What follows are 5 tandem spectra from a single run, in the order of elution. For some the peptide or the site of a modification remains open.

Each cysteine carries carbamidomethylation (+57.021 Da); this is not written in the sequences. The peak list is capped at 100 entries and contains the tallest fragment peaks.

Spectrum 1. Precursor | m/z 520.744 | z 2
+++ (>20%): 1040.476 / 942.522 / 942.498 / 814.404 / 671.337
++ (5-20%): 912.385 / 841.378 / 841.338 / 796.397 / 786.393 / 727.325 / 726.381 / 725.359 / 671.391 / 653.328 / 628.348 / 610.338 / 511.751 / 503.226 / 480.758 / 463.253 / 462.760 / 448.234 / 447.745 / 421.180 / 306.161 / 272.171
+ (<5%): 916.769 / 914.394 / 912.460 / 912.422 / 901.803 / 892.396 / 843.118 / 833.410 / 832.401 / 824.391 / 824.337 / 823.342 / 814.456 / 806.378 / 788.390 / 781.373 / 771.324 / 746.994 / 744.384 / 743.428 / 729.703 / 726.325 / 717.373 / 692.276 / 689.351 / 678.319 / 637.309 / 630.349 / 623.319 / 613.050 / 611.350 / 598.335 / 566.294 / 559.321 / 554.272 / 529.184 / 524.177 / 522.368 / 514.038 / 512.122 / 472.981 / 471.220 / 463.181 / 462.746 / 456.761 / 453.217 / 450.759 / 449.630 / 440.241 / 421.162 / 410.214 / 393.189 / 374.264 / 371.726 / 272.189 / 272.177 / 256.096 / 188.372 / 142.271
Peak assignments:
mz,ion
272.171,y_2
559.321,y_5
726.325,y_6
841.338,y_7
421.180,y_7++
912.385,y_8
628.348,y_6-H3PO4
823.342,y_7-H2O
814.404,y_8-H3PO4
671.337,b_7-H3PO4
1040.476,prec
Call: KADS[+79.9663]LSSPR
Certainty: moderate
Close rivals: KADSLSS[+79.9663]PR [very low]
The site of the modification is ambiguous.
Taxon: Homo sapiens
Precursor neutral mass: 1039.473 Da

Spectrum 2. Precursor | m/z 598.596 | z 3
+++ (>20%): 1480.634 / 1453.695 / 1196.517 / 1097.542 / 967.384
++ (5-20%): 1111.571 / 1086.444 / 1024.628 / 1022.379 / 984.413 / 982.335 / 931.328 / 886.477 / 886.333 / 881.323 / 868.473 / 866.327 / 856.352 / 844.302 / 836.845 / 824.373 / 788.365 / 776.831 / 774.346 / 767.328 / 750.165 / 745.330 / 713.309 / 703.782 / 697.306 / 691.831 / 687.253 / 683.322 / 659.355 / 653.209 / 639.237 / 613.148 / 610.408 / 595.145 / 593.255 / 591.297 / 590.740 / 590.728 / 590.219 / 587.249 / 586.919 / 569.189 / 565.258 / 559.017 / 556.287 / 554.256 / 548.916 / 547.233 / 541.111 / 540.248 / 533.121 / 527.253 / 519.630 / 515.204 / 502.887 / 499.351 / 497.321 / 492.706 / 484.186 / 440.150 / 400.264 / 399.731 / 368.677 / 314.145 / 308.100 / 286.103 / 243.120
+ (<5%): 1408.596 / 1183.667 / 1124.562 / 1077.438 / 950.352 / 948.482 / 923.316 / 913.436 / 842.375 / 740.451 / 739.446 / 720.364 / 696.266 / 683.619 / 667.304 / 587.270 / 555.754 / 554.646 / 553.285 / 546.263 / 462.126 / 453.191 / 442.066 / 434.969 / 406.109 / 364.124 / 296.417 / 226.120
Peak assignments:
mz,ion
400.264,y_3
497.321,y_4
610.408,y_5
739.446,y_6
868.473,y_7
1111.571,y_9
556.287,y_9++
697.306,y_11++
1480.634,y_12
314.145,b_3
691.831,y_12-H3PO4++
1453.695,y_13-H3PO4
767.328,y_13-H2O++
Call: NQASDS[+79.9663]ENEELPKPR
Certainty: moderate
Close rivals: NQAS[+79.9663]DSENEELPKPR [very low]
The site of the modification is ambiguous.
Taxon: Homo sapiens
Precursor neutral mass: 1792.766 Da

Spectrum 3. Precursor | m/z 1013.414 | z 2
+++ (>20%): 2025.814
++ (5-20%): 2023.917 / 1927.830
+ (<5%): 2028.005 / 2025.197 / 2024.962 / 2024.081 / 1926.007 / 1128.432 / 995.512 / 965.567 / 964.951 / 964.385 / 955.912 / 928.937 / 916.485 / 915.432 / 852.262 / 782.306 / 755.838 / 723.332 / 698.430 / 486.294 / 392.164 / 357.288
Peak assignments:
mz,ion
486.294,y_4
782.306,y_14++
1128.432,b_10-H3PO4
2025.814,prec
Call: VAYEGS[+79.9663]DS[+79.9663]EKGEGAEPLK
Certainty: low
Close rivals: VAY[+79.9663]EGSDS[+79.9663]EKGEGAEPLK [very low]; VAY[+79.9663]EGS[+79.9663]DSEKGEGAEPLK [very low]
The site of the modification is ambiguous.
Precursor neutral mass: 2024.813 Da

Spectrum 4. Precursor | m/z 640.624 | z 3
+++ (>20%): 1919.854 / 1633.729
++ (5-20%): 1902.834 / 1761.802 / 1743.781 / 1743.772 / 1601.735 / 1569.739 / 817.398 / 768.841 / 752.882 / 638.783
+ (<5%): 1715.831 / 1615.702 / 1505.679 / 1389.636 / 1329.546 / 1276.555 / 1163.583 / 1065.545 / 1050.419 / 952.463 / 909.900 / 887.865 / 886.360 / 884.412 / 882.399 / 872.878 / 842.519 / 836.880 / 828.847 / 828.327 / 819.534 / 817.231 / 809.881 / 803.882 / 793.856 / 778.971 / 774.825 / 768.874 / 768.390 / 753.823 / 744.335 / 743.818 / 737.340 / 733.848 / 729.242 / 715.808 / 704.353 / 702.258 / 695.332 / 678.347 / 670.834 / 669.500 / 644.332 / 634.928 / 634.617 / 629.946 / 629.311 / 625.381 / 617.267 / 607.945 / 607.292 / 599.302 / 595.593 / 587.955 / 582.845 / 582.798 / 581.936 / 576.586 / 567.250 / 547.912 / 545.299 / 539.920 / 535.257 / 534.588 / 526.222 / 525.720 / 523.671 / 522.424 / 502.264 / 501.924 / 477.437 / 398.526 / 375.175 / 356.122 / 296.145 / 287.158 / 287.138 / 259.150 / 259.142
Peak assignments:
mz,ion
1276.555,y_10
638.783,y_10++
1389.636,y_11
695.332,y_11++
768.841,y_12++
1633.729,y_13
1761.802,y_14
909.900,y_15++
287.138,b_3
743.818,b_12++
1615.702,b_13
287.158,y_5-NH3++
1569.739,y_13-CH4SO
1743.781,y_14-H2O
872.878,y_14-NH3++
259.142,a_3
634.617,prec-H2O+++
1919.854,prec
Call: TGQPM[+15.9949]INLY[+79.9663]TDRETGK
Certainty: moderate
Close rivals: TGQPM[+15.9949]INLYT[+79.9663]DRETGK [very low]; TGQPM[+15.9949]INLYTDRET[+79.9663]GK [very low]
The site of the modification is ambiguous.
Taxon: Homo sapiens
Precursor neutral mass: 1918.850 Da

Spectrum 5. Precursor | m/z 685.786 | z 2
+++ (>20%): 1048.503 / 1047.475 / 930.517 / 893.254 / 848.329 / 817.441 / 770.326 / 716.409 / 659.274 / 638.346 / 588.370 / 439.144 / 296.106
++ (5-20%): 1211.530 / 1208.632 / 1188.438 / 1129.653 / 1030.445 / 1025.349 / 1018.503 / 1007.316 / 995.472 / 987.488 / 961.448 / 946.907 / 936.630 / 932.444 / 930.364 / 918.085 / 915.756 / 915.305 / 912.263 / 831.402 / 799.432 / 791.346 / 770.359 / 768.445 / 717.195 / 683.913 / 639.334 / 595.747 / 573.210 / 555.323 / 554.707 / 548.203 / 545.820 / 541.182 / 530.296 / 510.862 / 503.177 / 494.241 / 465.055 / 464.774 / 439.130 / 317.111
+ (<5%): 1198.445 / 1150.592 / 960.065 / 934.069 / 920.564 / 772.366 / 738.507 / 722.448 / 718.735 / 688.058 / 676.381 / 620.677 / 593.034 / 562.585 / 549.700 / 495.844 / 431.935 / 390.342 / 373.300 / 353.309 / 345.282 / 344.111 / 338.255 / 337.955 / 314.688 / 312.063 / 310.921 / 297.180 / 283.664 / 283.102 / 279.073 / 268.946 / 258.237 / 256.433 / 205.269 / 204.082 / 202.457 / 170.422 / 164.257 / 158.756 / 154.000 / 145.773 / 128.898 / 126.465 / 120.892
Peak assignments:
mz,ion
588.370,y_5
831.402,y_6
932.444,y_7
1047.475,y_8
439.130,b_3
1030.445,y_8-NH3
893.254,b_6-H2O
1007.316,b_7-NH3
296.106,a_2
Call: CYDTY[+79.9663]QLSLK
Certainty: high
Close rivals: -
Calculated monoisotopic mass: 1369.5625 Da
Bond coverage: 4 of 9
Taxon: Homo sapiens
Precursor neutral mass: 1369.557 Da

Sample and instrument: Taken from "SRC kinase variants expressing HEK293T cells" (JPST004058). The sample analysed here came from Homo sapiens. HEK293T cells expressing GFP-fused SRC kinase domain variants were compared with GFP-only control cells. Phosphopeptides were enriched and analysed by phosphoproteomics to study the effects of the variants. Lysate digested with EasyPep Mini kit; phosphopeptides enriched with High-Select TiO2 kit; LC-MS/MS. Sample conditions: strain: HEK293T; material: cell lysate; extract: TiO2 phosphopeptide enrichment. The protease used was trypsin.